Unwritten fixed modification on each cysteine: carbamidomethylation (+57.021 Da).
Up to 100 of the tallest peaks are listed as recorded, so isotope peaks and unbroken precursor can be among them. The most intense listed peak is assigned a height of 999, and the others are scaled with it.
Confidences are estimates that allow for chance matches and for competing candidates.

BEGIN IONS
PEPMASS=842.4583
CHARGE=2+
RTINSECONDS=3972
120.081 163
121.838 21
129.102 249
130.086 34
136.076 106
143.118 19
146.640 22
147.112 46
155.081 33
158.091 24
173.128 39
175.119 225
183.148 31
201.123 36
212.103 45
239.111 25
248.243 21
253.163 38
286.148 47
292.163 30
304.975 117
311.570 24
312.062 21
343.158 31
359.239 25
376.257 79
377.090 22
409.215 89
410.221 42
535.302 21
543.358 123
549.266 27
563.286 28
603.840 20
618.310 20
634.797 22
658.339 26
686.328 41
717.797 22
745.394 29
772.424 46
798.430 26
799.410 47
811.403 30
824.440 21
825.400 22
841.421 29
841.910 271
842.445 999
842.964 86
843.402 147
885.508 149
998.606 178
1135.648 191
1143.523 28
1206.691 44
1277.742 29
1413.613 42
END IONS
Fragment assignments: 175.119: y1 +R | 359.239: y3 +AI | 543.358: y5 +AL | 772.424: y7 +ND | 885.508: y8 +L | 998.606: y9 +L | 1135.648: y10 +H | 1206.691: y11 +A | 603.840: y11²⁺ | 1277.742: y12 +A | 292.163: b2 +YK | 549.266: b5 +DAA | 686.328: b6 +H | 799.410: b7 +L | 158.091: y1-NH3 | 343.158: internal LND | 136.076: immonium Y
Best candidate: YKDAAHLLNDALAIR
Match confidence: highly likely
Competing matches: none close
Modifications: none
Molecular formula: C75H122N22O22
Calculated monoisotopic mass: 1682.9104 Da
Error: -5.0 ppm
Intensity explained: 30%
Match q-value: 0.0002
Source protein: Kinesin light chain 2 (Klc2, O88448)
Protein positions: 255-269
Taxon: Mus musculus
Observed mass: 1682.902 Da
Order not shown by the fragments: Y1-K2, N9-D10, A11-L12, A13-I14

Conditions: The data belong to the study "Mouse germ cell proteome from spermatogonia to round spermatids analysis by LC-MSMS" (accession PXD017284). The sample was taken from Mus musculus. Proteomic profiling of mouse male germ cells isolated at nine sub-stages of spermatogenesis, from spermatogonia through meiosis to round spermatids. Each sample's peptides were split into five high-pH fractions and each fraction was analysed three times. Sample details: material: male germ cells; fraction: fraction 4. Protease used: trypsin. The peptide ions were fragmented by HCD; the mass spectrometer was Q Exactive HF.